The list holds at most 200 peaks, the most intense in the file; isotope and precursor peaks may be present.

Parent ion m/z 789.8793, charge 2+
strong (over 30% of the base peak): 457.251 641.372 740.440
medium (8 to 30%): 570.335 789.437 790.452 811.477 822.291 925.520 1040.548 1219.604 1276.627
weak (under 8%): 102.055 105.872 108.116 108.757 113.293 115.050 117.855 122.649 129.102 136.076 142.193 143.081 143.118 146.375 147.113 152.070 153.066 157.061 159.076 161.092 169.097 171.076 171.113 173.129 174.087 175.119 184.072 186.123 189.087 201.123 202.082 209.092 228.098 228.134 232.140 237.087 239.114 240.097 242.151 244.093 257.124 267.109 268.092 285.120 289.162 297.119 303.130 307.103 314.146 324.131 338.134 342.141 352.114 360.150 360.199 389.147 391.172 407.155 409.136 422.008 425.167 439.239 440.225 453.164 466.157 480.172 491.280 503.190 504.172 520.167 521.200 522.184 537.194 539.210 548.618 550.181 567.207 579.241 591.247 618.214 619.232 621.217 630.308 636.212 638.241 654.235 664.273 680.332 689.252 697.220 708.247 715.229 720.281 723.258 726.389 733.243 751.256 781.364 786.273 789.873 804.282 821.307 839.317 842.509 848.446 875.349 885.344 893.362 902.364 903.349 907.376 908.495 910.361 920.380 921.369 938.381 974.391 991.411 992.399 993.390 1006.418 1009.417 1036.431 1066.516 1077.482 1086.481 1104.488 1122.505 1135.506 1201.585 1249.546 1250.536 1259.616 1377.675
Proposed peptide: unknown
Measured neutral mass: 1577.744 Da

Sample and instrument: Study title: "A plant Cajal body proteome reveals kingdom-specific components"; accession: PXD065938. The sample was obtained from Nicotiana benthamiana. Recorded for this sample: material: leaf nuclear fractions and isolated Cajal bodies; extract: fluorescence-activated sorted nuclei and particles, crosslink reversed; method: label-free, Orbitrap Exploris 480, top20 HCD; pooled peak list. The proteins underwent trypsin digestion. Peaks come from MaxQuant's processed lists, in which most multiply charged fragments are given as 1+.